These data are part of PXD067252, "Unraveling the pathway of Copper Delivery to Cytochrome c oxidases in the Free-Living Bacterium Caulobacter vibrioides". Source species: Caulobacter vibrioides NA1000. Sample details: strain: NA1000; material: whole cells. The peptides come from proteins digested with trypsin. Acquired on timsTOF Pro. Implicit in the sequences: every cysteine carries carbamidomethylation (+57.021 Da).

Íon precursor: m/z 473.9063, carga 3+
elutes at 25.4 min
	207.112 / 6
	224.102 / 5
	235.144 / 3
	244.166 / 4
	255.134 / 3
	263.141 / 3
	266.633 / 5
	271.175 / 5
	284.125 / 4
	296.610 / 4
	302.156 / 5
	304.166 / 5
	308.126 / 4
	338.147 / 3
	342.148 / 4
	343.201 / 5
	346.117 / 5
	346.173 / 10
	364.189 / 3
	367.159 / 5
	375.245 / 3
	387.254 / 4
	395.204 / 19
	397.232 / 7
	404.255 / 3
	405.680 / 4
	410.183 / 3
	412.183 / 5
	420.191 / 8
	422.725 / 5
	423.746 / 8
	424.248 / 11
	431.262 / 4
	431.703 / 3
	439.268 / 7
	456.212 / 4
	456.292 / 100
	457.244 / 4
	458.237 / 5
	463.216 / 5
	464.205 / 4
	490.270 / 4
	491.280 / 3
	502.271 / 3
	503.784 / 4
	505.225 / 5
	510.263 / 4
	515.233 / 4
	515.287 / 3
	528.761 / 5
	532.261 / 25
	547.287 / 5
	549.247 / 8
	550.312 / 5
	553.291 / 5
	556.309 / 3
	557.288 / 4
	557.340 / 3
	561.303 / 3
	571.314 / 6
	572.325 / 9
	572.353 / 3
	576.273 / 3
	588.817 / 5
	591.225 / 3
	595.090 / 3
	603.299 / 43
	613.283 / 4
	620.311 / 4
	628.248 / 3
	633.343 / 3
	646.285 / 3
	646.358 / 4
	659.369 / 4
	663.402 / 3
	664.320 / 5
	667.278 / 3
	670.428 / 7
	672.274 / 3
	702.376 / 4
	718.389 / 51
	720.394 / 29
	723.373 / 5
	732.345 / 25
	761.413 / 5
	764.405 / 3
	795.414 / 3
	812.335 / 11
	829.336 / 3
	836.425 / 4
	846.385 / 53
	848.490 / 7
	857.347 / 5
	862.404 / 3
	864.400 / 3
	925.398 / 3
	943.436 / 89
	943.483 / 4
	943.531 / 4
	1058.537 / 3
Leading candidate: YVTLPNEAHGYR 99%
Mass error: +2.0 ppm
Backbone bonds with an ion: 8 of 11
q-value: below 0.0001
Taxon: Caulobacter vibrioides
Stretches of unproven order: Y1-V2, G10-R12
Ion assignments: a2 = 235.144, b2 = 263.141, y4 2+ = 266.633, y5 2+ = 302.156, int EAH = 338.147, b3-H2O = 346.173, b3 = 364.189, y3 = 395.204, int PNEA = 412.183, y8-H2O 2+ = 463.216, y4-NH3 = 515.233, y9 2+ = 528.761, y4 = 532.261, b5-H2O = 556.309, y5 = 603.299, y11-NH3 2+ = 620.311, y6 = 732.345, y7 = 846.385, y8 = 943.436